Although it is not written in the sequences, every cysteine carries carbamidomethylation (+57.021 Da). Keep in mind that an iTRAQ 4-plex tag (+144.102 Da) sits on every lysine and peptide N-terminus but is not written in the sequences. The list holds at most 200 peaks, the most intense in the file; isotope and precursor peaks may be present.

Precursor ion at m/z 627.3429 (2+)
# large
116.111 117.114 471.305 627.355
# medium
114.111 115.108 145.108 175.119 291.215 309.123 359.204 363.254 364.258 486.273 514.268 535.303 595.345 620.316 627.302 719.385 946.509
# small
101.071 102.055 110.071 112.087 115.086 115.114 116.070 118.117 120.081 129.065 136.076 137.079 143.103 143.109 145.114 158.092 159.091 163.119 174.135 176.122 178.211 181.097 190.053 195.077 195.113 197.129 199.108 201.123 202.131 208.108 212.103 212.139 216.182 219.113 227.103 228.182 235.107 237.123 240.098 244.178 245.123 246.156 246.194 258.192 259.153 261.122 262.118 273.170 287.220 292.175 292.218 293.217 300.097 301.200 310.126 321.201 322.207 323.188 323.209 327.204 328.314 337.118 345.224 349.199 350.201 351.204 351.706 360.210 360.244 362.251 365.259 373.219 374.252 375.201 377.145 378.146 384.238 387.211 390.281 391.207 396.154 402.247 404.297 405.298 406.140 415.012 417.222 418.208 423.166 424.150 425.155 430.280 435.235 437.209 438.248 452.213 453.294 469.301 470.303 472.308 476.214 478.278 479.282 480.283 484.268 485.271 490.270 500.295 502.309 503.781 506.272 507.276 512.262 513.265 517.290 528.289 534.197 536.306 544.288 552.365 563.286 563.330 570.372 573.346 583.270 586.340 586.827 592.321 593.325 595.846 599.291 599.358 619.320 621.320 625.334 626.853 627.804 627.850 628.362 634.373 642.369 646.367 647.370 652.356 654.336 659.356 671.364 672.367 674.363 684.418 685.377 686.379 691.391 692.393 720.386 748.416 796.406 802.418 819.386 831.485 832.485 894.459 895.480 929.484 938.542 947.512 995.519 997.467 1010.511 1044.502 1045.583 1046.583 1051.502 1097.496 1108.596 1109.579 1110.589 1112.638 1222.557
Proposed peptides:
1. VDFNVPM[+15.9949]K 99%
Monoisotopic mass: 1252.6729 Da
Matched intensity: 52%
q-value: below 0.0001
Measured neutral mass: 1252.671 Da
Residues whose order the peaks leave open: none
Assignments: 291.215 is y1 +K, 438.248 is y2 +M[+15.9949], 535.303 is y3 +P, 634.373 is y4 +V, 748.416 is y5 +N, 895.480 is y6 +F, 1010.511 is y7 +D, 244.178 is b1 +V, 359.204 is b2 +D, 506.272 is b3 +F, 620.316 is b4 +N, 719.385 is b5 +V, 374.252 is y2-CH4SO, 471.305 is y3-CH4SO, 517.290 is y3-H2O, 570.372 is y4-CH4SO, 684.418 is y5-CH4SO, 831.485 is y6-CH4SO, 946.509 is y7-CH4SO, 216.182 is a1, 478.278 is a3, 592.321 is a4, 691.391 is a5, 595.345 is prec-CH4SO^2, 377.145 is int DFN, 476.214 is int DFNV, 120.081 is imm. F, 145.108 is cleaved tag, 114.111 is reporter, 115.108 is reporter, 115.114 is reporter, 116.111 is reporter, 117.114 is reporter, 118.117 is reporter M+1, 292.218 is y1 M+1, 360.210 is b2 M+1, 472.308 is y3-CH4SO M+1, 479.282 is a3 M+1, 507.276 is b3 M+1, 536.306 is y3 M+1, 593.325 is a4 M+1, 595.846 is prec-CH4SO^2 M+1, 621.320 is b4 M+1, 692.393 is a5 M+1, 720.386 is b5 M+1, 832.485 is y6-CH4SO M+1, 947.512 is y7-CH4SO M+1

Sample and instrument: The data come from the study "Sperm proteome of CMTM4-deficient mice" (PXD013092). Material from Mus musculus was analysed. Conditions of this sample: material: sperm; itraq mix: Cmtm4 knockout and wild type. Protease: trypsin. Source instrument: Q Exactive.